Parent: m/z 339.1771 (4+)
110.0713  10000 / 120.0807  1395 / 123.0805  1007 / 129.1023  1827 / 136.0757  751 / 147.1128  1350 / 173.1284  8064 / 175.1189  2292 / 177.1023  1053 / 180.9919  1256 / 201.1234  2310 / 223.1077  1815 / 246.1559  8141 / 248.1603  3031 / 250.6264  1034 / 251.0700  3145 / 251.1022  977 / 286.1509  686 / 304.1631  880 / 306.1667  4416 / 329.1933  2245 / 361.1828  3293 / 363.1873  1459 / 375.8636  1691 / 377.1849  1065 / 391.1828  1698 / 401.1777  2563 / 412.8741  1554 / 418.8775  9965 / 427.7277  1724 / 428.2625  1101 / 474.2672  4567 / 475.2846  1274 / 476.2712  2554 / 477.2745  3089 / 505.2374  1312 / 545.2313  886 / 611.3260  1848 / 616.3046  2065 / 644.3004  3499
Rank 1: VERN(+0.98)GSVHIDAR - 0.95
Mods: deamidation on N4
Calculated mass: 1352.6797 Da
Mass error: -0.3 ppm
Measured neutral mass: 1352.679 Da
Order not fixed by the main ion series: R3-N4, G5-S6
Annotated peaks:
- 110.0713: immonium H
- 418.8775: y11 3+
- 246.1559: y2
- 474.2672: y4
- 306.1667: y5 2+
- 644.3004: b6
- 361.1828: y3
- 401.1777: ERN(+0.98) internal
- 201.1234: a2
- 175.1189: y1
- 616.3046: a6
- 611.3260: y5
- 427.7277: y8 2+
- 375.8636: y10 3+
- 250.6264: b4 2+
- 286.1509: ER internal

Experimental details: Protease for the digest: trypsin. MS/MS on Orbitrap Exploris 480, fragmentation by HCD.